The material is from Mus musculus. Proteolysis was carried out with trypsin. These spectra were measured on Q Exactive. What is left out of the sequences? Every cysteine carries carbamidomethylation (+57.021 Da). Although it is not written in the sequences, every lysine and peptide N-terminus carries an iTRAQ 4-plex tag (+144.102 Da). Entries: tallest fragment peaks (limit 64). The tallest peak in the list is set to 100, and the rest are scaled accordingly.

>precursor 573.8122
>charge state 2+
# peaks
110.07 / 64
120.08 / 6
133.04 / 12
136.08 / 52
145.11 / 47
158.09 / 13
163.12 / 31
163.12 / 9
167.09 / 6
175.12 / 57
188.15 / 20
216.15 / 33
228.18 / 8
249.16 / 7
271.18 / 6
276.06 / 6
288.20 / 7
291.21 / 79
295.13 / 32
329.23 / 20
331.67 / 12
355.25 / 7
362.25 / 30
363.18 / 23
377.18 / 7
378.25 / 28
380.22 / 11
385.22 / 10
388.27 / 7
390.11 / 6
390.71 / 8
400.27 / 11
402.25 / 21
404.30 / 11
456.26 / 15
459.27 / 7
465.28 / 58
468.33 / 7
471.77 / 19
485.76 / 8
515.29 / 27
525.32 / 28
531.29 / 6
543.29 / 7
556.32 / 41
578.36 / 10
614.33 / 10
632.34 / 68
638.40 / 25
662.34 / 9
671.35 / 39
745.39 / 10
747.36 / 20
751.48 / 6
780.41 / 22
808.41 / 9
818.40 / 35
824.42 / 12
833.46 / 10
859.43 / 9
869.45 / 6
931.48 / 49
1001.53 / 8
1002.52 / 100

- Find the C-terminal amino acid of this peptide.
  That is arginine (R).

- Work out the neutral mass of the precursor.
  In daltons, 1145.610, from (m/z − 1.00728) × 2.

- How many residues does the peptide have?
  9 residues long.

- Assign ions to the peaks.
  y1 (175.12); y2 (288.20); y3 (402.25); y4 (531.29); y5 (632.34); y6 (747.36); y7 (818.40); y8 (931.48); b1 (216.15); b2 (329.23); b3 (400.27); b4 (515.29); b6 (745.39); b7 (859.43); y1-NH3 (158.09); y2-NH3 (271.18); y3-NH3 (385.22); y5-H2O (614.33); a1 (188.15); whole tag (145.11)

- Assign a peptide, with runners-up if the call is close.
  {"ALADTENLR": "99%"}